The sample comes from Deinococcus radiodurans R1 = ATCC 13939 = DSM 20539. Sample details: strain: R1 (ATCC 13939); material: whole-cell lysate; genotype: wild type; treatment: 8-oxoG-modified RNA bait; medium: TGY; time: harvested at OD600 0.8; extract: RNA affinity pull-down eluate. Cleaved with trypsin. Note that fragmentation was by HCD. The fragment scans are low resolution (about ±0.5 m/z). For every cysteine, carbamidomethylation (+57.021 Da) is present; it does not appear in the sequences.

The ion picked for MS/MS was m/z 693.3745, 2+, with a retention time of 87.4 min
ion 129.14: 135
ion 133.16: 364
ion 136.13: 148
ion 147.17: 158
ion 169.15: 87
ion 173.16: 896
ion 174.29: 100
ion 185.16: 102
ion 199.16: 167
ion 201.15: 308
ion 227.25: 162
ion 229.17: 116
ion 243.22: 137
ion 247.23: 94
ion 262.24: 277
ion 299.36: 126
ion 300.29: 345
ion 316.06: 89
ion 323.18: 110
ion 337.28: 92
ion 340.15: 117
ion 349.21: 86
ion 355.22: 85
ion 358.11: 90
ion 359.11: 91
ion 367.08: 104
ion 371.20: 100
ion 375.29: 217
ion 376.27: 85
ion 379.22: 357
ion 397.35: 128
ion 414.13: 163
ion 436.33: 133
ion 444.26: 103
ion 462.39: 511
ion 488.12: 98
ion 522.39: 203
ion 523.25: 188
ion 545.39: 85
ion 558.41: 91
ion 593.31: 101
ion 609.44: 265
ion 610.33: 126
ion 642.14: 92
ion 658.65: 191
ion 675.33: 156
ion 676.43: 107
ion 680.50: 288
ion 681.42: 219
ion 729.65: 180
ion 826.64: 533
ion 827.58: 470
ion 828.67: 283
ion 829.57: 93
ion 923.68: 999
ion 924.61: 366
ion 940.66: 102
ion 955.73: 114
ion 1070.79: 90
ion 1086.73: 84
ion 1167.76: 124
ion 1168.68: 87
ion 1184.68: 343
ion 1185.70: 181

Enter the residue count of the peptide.
13 residues long.

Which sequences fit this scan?
ADLYPPALLDAAR
Confidence in the match: 98%

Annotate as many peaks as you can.
923.68: y9; 826.64: y8; 462.39: y9^2; 924.61: y9+i; 300.29: b3; 658.65: y6; 729.65: y7; 414.13: y8^2; 136.13: Y immonium; 299.36: y3-H2O; 169.15: b2-H2O; 545.39: y5; 1086.73: y10

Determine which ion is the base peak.
It is y9 at m/z 923.68: the last 9 residues (PPALLDAAR), charge 1+.

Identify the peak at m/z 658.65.
Ion y6 is the peak at m/z 658.65: the last 6 residues (LLDAAR), charge 1+.

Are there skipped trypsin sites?
No, none.